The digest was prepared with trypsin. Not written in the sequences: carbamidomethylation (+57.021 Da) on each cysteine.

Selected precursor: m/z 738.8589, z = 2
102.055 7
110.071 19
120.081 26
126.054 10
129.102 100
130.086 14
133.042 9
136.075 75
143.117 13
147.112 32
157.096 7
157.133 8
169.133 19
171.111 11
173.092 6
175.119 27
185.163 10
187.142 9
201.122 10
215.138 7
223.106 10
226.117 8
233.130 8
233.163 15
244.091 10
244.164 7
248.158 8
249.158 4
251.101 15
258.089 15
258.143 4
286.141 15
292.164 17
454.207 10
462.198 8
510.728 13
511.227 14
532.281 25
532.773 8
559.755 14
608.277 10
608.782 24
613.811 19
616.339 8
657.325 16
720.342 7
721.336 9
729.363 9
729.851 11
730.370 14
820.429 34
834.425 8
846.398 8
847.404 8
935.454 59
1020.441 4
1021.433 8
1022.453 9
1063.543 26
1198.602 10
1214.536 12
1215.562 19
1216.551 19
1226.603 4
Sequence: YSYKDGFELAQR
Match confidence: 99%
Modified residues: none; Theoretical neutral mass: 1475.7045 Da
Marked peaks: immonium Y 136.075 | y8 935.454 | y7 820.429 | y1 175.119 | y9 1063.543 | immonium F 120.081 | y9(2+) 532.281 | y10(2+) 613.811 | y11(2+) 657.325 | b2 251.101 | p-18(2+) 729.851 | a2 223.106 | y5 616.339 | immonium E 102.055 | y10 1226.603